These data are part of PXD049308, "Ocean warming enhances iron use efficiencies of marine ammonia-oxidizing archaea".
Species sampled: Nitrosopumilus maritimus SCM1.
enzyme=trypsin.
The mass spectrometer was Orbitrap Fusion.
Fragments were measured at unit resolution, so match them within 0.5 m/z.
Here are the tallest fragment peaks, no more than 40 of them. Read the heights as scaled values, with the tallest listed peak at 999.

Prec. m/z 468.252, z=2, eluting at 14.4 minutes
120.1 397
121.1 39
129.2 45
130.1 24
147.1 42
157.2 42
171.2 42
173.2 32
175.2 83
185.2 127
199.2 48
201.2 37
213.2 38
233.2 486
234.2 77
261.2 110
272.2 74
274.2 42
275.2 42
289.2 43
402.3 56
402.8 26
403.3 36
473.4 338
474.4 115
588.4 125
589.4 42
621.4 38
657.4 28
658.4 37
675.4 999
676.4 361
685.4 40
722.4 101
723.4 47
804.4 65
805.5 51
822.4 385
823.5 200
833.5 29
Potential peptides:
1. IFSDAINR: confident, 99%
Modifications: none; Monoisotopic mass: 934.4872 Da; Explained intensity: 80%; Organism: Nitrosopumilus maritimus; Stretches of unproven order: none
Annotated peaks: 120.1 [immonium F], 157.2 [y1-H2O+], 175.2 [y1+], 233.2 [a2+], 261.2 [b2+], 272.2 [y2-NH3+], 289.2 [y2+], 402.3 [y3+], 473.4 [y4+], 474.4 [y4+ isotope], 588.4 [y5+], 589.4 [y5+ isotope], 657.4 [y6-H2O+], 658.4 [y6-NH3+], 675.4 [y6+], 676.4 [y6+ isotope], 804.4 [y7-H2O+], 822.4 [y7+], 823.5 [y7+ isotope]